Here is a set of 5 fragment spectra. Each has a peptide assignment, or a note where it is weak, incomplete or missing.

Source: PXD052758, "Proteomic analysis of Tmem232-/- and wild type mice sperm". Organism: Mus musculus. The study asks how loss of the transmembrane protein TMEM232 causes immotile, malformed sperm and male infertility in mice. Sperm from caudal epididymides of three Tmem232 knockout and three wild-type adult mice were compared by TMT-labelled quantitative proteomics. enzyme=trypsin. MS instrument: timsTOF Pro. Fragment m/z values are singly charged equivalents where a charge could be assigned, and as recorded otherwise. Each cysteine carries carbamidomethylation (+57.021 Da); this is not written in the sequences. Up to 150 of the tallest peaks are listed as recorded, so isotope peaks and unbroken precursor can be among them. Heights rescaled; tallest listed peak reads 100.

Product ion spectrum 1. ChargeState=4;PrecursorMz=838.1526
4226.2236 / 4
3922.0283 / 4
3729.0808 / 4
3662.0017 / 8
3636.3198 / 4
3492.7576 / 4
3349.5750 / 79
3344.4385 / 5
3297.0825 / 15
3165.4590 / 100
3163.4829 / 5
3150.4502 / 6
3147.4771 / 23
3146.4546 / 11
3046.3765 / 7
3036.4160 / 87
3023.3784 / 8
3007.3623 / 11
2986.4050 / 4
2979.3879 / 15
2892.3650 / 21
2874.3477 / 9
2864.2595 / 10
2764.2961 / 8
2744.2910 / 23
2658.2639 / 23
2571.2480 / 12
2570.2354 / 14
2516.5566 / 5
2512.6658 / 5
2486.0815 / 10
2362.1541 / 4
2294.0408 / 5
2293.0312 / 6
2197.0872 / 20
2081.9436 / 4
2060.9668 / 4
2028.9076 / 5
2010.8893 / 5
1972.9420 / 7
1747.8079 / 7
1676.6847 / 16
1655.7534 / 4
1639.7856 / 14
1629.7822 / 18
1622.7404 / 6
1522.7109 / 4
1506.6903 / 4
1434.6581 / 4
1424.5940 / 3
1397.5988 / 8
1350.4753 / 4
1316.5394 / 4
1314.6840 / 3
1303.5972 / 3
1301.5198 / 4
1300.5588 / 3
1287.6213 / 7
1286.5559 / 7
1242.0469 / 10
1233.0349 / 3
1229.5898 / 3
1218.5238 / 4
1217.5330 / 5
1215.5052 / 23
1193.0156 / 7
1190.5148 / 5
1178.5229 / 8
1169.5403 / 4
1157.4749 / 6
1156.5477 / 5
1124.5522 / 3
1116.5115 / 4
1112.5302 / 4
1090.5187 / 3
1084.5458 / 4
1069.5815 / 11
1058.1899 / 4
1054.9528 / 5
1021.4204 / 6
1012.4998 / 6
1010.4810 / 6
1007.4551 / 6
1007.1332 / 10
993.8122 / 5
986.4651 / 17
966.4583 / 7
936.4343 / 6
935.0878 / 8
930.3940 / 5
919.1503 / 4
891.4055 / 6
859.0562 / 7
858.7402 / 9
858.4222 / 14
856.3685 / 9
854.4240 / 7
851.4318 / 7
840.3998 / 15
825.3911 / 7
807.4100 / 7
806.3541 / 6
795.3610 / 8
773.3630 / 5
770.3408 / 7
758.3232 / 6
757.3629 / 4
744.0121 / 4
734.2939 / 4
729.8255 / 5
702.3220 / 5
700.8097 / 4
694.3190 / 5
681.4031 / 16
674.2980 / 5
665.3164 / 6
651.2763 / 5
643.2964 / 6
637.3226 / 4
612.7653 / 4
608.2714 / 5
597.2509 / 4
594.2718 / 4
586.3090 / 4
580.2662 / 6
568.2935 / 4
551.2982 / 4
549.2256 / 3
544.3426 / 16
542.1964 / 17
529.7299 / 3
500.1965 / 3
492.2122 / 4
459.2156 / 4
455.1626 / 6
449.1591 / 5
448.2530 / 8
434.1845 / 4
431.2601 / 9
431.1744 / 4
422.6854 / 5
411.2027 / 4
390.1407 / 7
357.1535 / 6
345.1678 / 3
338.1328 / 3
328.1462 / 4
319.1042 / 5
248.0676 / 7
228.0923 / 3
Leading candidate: ALEGSFSSPNYPKPHPELAYCVWHIQVGK with a potassium ion in place of a proton (+37.956 Da); the site is not settled [0.90]
Fragment annotation: y4+ = 431.26, y5+ = 544.34, y6+ = 681.40, b21+++ = 795.36, y20+++ = 825.39, b17-NH3++ = 930.39, y16++ = 986.47, y25+++ = 993.81, y18-NH3++ = 1090.52, b22-H2O++ = 1233.03, b22++ = 1242.05, y13-H2O+ = 1622.74, y28++ = 1639.79, b19+ = 2060.97, y18+ = 2197.09, y22+ = 2658.26, y24-H2O+ = 2874.35, y24+ = 2892.37, y25+ = 2979.39, y26+ = 3036.42, b27+ = 3146.45, b27+ isotope = 3147.48, y27+ = 3165.46, prec+ = 3349.58

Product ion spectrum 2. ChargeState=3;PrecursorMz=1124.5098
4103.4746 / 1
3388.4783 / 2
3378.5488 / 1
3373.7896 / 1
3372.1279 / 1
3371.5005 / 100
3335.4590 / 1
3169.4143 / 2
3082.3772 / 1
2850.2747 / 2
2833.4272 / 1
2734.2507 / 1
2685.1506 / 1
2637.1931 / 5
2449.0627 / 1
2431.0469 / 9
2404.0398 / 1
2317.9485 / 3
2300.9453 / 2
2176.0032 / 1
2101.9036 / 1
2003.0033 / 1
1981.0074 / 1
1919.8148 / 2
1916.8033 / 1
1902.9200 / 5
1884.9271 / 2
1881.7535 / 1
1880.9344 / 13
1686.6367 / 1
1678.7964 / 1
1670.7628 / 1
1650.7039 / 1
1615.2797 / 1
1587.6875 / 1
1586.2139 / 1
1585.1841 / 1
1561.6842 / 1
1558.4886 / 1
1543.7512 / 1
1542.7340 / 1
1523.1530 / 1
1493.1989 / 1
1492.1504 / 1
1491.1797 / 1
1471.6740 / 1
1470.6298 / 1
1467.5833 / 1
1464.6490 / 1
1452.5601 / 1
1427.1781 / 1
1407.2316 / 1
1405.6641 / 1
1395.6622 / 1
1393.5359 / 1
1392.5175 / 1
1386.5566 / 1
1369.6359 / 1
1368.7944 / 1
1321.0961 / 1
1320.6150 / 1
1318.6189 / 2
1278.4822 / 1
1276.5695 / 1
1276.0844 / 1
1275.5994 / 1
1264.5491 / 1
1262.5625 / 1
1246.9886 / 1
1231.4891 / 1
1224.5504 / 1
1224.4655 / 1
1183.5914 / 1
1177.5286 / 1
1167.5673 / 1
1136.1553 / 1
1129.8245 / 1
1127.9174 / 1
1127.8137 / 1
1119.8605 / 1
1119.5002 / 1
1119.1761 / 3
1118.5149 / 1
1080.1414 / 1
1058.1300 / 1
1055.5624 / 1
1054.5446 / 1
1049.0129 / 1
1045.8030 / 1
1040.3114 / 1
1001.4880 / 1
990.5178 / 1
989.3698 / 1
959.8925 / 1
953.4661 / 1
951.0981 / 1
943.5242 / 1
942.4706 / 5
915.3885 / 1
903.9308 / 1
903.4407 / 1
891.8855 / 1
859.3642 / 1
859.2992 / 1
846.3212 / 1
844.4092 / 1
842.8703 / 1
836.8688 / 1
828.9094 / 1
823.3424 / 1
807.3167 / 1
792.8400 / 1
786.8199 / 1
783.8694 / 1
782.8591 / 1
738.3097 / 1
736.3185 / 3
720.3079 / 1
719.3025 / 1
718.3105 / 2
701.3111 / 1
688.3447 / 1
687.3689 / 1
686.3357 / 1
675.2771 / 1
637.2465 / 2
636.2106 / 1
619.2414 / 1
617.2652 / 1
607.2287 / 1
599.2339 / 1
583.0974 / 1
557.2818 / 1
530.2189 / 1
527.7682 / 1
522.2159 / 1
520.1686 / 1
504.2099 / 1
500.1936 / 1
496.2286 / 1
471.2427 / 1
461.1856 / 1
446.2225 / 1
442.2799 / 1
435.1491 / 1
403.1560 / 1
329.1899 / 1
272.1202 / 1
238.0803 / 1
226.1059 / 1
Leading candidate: TTSTMDVSTDSEDVPQLSGQSEIPSAEDLPGR with a sodium ion in place of a proton (+21.982 Da); the site is not settled [0.40]
Fragment annotation: b3-H2O+ = 272.12, y3+ = 329.19, y4+ = 442.28, y9++ = 471.24, b5-H2O+ = 504.21, b5+ = 522.22, b6-H2O+ = 619.24, b6+ = 637.25, y6+ = 686.34, b7-H2O+ = 718.31, b7+ = 736.32, b8+ = 823.34, y8+ = 844.41, y19++ = 990.52, y10+ = 1054.54, prec-H2O+++ = 1118.51, y11+ = 1183.59, y23++ = 1224.55, y25++ = 1318.62, b13+ = 1392.52, y28++ = 1491.18, y15+ = 1542.73, y30++ = 1585.18, y18+ = 1880.93, b18+ = 1916.80, b20+ = 2101.90, b22-NH3+ = 2300.95, b22+ = 2317.95, b23+ = 2431.05, y27+ = 2850.27, y29+ = 3082.38, y30+ = 3169.41, prec+ = 3371.50

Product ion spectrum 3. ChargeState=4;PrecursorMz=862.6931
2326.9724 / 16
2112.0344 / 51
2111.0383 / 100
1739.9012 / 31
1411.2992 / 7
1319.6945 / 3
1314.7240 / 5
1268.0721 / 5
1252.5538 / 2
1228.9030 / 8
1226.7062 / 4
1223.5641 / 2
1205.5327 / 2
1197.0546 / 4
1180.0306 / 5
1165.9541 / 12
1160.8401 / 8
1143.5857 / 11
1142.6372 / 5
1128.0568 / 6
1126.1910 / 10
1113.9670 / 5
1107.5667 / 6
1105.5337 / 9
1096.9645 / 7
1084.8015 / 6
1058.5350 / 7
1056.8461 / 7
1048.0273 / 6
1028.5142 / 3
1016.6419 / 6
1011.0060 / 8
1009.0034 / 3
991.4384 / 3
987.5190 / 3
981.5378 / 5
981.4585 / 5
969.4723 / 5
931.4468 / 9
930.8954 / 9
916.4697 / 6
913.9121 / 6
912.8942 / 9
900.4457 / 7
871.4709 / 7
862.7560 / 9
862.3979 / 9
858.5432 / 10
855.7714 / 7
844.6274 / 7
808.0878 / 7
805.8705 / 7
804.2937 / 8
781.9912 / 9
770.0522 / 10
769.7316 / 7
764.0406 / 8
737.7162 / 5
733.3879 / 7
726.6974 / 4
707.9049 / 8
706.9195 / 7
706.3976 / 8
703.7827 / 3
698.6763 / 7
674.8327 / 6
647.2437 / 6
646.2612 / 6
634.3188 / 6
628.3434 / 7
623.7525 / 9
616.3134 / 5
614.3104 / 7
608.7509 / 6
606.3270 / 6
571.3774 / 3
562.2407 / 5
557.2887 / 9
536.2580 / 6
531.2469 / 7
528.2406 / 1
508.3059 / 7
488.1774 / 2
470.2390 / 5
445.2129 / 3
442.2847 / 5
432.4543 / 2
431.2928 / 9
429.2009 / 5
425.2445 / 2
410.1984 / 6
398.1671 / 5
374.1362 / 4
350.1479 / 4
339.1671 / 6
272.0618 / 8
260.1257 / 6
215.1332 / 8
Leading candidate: VTGTQFPEAPLPVPCNPN(+0.98)DVSHGYVTVKPGIR [0.45]
Fragment annotation: internal-TGT = 260.13, y4-NH3+ = 425.24, y4+ = 442.28, y9-NH3++ = 508.31, a6+ = 606.33, b6-H2O+ = 616.31, b6+ = 634.32, y13++ = 706.92, y21+++ = 769.73, b9+ = 931.45, b10+ = 1028.51, y20++ = 1105.53, y11+ = 1226.71, b13-H2O+ = 1319.69, y16+ = 1739.90, y19+ = 2111.04, y19+ isotope = 2112.03

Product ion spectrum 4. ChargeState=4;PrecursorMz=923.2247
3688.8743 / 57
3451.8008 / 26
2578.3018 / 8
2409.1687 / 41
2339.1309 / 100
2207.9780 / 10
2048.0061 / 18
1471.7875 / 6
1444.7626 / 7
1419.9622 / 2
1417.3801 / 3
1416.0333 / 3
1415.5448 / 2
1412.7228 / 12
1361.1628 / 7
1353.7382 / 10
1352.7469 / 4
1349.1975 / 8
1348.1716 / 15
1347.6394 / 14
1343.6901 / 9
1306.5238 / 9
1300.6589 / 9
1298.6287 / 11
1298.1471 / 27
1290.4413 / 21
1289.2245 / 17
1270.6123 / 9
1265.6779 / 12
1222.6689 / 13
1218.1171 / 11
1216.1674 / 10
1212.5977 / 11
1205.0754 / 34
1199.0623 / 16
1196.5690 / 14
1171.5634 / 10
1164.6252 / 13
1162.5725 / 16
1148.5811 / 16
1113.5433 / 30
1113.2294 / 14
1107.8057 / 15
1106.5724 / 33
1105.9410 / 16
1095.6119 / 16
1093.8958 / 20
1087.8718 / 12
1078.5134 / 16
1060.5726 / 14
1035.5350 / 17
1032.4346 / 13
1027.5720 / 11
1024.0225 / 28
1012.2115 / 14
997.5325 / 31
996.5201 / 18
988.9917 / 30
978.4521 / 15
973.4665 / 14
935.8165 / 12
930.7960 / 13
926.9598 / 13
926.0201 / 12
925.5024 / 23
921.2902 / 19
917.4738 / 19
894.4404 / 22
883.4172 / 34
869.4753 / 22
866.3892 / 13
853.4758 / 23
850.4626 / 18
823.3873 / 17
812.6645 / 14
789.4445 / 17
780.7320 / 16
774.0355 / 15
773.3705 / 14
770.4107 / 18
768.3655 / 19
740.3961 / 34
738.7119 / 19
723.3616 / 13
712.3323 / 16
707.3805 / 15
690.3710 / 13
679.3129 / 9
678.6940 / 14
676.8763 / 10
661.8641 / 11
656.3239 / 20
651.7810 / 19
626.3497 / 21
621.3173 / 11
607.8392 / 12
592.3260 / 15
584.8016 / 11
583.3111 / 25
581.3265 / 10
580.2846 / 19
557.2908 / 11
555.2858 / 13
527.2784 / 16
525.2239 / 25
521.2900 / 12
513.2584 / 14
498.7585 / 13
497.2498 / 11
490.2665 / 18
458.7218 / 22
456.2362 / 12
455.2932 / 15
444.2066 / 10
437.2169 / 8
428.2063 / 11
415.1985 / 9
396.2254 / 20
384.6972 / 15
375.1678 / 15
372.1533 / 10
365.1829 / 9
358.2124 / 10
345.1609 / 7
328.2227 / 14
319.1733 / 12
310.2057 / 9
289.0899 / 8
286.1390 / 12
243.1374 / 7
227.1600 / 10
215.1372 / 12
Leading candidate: LEIGQDLVQVSVAQYADTVKPEFYLN(+0.98)SYTNKR [0.40] or LEIGQDLVQVSVAQYADTVKPEFYLNSYTN(+0.98)KR [0.40]
Localization is not certain.
Fragment annotation (first sequence): a2+ = 215.14, b2+ = 243.14, a3+ = 328.22, y6++ = 384.70, y8++ = 498.76, y9++ = 580.28, b6+ = 656.32, b8-H2O+ = 850.46, y7-NH3+ = 866.39, y7+ = 883.42, b9+ = 996.52, y17++ = 1024.02, b10+ = 1095.61, b11-H2O+ = 1164.63, y20-NH3++ = 1196.57, y20++ = 1205.08, y22++ = 1298.15, b13+ = 1352.75, y20+ = 2409.17

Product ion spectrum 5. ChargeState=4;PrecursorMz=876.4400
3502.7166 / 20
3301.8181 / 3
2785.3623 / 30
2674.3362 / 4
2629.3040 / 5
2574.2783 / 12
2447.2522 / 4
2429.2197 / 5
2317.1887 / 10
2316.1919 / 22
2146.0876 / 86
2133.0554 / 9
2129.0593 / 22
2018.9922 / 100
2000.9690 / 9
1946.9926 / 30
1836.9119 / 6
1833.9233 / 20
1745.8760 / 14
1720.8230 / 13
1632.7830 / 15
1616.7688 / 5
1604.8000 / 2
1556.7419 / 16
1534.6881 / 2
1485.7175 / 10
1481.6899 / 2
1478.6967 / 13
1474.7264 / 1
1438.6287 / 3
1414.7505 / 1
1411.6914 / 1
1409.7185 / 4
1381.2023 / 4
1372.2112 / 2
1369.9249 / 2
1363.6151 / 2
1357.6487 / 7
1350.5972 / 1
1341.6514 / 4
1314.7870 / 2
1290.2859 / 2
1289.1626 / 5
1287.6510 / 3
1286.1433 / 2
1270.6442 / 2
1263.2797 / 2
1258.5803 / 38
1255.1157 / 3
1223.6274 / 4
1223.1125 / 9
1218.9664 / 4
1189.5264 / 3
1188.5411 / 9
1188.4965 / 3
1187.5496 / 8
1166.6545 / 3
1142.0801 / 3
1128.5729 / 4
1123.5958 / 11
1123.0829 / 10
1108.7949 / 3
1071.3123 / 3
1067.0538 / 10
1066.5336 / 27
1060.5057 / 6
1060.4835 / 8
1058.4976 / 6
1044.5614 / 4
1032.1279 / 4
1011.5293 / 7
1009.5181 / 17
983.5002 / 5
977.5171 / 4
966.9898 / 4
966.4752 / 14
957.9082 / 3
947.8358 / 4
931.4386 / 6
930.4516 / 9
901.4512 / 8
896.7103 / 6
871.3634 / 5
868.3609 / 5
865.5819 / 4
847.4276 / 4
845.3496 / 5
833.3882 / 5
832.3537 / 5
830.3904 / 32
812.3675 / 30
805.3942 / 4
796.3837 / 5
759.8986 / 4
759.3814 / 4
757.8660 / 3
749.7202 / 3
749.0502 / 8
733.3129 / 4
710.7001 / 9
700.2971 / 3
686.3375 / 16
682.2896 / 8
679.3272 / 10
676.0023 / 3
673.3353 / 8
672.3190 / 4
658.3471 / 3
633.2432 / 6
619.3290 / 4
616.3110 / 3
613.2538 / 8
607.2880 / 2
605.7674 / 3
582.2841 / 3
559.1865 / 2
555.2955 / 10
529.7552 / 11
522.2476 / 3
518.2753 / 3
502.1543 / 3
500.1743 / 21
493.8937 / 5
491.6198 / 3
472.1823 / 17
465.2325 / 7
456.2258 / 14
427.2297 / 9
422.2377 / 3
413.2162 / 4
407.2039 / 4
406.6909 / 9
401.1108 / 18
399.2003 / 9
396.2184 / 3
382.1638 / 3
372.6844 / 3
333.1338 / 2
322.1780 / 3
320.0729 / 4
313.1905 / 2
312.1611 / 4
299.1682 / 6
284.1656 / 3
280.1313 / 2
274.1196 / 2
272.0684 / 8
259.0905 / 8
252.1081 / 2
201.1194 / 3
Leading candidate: no confident match